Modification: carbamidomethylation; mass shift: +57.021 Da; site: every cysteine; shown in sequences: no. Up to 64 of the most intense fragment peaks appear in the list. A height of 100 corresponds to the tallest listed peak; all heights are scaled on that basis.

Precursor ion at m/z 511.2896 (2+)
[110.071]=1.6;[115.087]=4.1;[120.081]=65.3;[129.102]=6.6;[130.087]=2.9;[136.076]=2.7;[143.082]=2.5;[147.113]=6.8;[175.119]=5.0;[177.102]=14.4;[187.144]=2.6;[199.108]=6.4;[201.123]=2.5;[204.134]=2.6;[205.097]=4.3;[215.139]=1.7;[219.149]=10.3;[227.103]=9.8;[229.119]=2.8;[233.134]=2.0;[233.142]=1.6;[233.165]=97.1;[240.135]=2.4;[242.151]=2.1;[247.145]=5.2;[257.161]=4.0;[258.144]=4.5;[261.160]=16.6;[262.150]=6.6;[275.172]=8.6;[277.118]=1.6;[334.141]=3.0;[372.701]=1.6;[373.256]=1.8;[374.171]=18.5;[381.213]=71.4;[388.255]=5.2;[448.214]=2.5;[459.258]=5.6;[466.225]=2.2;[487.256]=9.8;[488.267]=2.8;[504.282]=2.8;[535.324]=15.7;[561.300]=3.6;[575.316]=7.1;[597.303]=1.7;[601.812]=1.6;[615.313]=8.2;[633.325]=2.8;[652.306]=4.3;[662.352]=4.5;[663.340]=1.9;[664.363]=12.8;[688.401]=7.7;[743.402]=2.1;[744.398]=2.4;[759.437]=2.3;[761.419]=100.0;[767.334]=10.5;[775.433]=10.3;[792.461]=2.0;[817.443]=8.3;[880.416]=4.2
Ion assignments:
y1	147.113
y2	275.172
y3	388.255
y4	535.324
y5	664.363
y6	761.419
y6^2+	381.213
b2	261.160
b4	487.256
y1-H2O	129.102
y1-NH3	130.087
y2-H2O	257.161
y2-NH3	258.144
y6-H2O	743.402
y6-NH3	744.398
y6-NH3^2+	372.701
a2	233.165
a4	459.258
int PE-CO	199.108
int PE	227.103
int IQ	242.151
int EF	277.118
int PEF	374.171
int PEFIQ	615.313
Imm-F	120.081
Suggested sequence: FIPEFIQK
Conf.: very high
Not ruled out: none found
Calculated mass: 1020.5644 Da
Intensity explained: 75%

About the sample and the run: Taxon: Scophthalmus maximus. Recorded for this sample: material: liver lipid droplets; time: 48 hours post-injection; treatment: PBS injection (control). Proteins were subjected to digestion with trypsin. Spectra from Q Exactive HF, fragmentation method HCD.